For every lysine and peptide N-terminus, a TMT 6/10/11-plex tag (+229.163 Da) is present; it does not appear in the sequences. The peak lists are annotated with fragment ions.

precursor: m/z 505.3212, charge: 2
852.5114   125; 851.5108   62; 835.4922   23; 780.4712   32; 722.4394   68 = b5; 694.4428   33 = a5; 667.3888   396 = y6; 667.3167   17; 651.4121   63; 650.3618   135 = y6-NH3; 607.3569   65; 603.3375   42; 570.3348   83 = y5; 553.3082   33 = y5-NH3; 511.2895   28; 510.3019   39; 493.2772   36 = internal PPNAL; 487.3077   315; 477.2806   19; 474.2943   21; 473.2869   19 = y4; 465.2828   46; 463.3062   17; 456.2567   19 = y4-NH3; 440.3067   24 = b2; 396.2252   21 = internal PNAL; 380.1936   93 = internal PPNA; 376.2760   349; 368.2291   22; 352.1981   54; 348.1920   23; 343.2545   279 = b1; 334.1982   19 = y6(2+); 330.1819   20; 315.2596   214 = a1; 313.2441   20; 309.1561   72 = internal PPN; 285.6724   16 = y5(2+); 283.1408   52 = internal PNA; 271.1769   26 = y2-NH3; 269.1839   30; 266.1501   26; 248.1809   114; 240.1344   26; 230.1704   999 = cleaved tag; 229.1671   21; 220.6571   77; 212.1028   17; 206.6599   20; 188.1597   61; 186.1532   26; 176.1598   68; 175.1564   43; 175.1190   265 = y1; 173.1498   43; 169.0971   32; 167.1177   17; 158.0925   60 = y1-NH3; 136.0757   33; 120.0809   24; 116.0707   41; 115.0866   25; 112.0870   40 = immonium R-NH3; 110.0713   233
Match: LPPNALR (confidence 99%)
Modified residues: only the fixed ones
Calculated mass: 1008.6283 Da
Error: -0.5 ppm
Share of listed intensity explained: 56%
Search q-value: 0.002
Protein: Enoyl-CoA delta isomerase 2 (ECI2, O75521)
Position in protein: 340-346
Protein's organism: Homo sapiens

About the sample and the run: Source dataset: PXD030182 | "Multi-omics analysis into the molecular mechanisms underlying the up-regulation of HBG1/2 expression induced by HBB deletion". The sample material stems from Homo sapiens. The sample: strain: HUDEP2; material: cells; mixed conditions: wild type and HBB knockout. enzyme=trypsin. The peptide ions were fragmented by HCD; the mass spectrometer was LTQ Orbitrap.